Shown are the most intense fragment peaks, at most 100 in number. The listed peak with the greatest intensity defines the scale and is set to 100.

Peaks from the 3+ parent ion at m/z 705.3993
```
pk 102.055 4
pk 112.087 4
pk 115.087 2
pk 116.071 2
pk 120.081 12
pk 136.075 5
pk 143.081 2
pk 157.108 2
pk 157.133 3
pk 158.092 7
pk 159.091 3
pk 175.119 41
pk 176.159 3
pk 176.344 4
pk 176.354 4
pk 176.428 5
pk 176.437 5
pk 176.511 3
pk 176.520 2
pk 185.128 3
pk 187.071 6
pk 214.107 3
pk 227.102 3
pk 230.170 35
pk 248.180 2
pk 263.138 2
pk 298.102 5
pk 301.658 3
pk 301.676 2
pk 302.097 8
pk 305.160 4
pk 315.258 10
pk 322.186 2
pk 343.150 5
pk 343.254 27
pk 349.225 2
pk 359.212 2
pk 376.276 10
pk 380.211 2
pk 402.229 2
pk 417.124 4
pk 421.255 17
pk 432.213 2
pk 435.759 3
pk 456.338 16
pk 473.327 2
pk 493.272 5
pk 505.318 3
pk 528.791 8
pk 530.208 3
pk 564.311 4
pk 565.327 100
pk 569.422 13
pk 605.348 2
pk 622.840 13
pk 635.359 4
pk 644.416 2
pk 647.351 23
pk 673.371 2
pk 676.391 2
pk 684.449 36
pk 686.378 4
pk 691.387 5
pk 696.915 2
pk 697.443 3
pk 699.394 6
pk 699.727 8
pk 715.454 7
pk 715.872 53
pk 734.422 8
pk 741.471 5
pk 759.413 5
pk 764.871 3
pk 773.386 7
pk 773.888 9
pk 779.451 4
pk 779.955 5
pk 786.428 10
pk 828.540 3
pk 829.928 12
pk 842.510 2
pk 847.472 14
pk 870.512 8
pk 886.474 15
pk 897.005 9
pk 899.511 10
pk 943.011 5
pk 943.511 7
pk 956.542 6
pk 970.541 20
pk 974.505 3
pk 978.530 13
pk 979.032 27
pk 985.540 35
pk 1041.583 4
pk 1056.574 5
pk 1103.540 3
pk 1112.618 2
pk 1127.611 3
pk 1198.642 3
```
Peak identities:
102.055	imm E
112.087	imm R-NH3
115.087	int. AA-CO
120.081	imm F
143.081	int. AA
157.108	y1-H2O
157.133	int. AI-CO
158.092	y1-NH3
175.119	y1
185.128	int. AI
187.071	int. GE
227.102	int. PE
230.170	whole tag
302.097	int. DGE
305.160	y2-NH3
315.258	a1
322.186	y2
343.254	b1
402.229	y6^2
417.124	int. DGED
421.255	y3
456.338	b2
565.327	y10^2
569.422	b3
622.840	y11^2
647.351	y5
684.449	b4
699.394	precursor-H2O^3
699.727	precursor-NH3^3
715.872	y13^2
734.422	b12^2
741.471	b5
764.871	y14-NH3^2
773.386	y14^2
773.888	y14^2 M+1
786.428	y6-NH3
829.928	y15^2
847.472	b14^2
870.512	b6
886.474	y16^2
897.005	b15^2
899.511	y7-NH3
970.541	b16^2
985.540	b7
1041.583	y9-NH3
1056.574	b8
1112.618	y10-NH3
1127.611	b9
1198.642	b10
Rank 1: (tmt)-LLLDGEDAAAIRPEVFR
Posterior probability: 0.99
Mods: a TMT 6/10/11-plex tag on the N-terminus
Formula: C92[13C]4H157N24[15N]O28
Calculated monoisotopic mass: 2113.1734 Da
Error: +1.2 ppm
Matched intensity: 75%
Bonds covered: 15 of 16
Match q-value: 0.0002
Precursor neutral mass: 2113.176 Da
Residues the ladder does not order: P13-E14
Probably mixed in: (tmt)-VTITAIGQESGAPLWSTR (3+, m/z 706.06): b4 644.416, b5 715.454, y6 759.413, b6 828.540, y9 974.505, y10 1103.540

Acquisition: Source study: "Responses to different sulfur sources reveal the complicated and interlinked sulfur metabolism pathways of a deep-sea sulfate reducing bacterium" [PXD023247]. The biological source of the sample is Oceanidesulfovibrio marinus. Recorded for this sample: run type: fraction series; strain: CS1; material: cells. Protein digestion was performed with trypsin. These are HCD spectra acquired on Q Exactive Plus.